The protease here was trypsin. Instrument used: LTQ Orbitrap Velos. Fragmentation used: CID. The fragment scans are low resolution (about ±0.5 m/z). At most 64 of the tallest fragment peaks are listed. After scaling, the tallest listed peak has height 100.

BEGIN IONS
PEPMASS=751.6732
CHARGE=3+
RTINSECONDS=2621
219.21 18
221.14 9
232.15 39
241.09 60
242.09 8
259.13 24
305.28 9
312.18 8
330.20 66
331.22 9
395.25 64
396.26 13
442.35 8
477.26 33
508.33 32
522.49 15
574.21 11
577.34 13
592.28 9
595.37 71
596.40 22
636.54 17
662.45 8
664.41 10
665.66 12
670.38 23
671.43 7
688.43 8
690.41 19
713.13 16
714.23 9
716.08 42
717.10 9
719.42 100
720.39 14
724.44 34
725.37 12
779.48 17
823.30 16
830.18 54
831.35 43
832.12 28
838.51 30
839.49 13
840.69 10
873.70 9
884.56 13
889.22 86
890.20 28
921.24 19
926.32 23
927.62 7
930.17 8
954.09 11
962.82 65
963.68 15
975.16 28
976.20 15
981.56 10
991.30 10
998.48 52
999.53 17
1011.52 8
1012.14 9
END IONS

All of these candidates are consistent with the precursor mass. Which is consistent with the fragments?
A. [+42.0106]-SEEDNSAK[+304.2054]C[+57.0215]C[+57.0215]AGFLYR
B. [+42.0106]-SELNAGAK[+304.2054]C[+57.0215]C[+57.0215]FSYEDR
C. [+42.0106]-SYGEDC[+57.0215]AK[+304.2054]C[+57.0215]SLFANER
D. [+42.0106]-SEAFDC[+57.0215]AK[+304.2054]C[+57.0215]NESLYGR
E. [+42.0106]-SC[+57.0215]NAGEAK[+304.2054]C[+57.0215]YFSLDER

Best fit: D

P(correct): 0.90
Assignments: 232.15 -> y2, 241.09 -> b2-H2O, 259.13 -> b2, 312.18 -> b3-H2O, 330.20 -> b3, 395.25 -> y3, 396.26 -> y3 isotope, 477.26 -> b4, 508.33 -> y4, 577.34 -> y5-H2O, 592.28 -> b5, 595.37 -> y5, 596.40 -> y5 isotope, 716.08 -> y9++, 724.44 -> y6, 725.37 -> y6 isotope, 823.30 -> b7, 830.18 -> b11++, 838.51 -> y7, 839.49 -> y7 isotope, 873.70 -> b12++, 889.22 -> y12++, 930.17 -> b13++, 962.82 -> y13++, 998.48 -> y8, 999.53 -> y8 isotope, 1011.52 -> b14++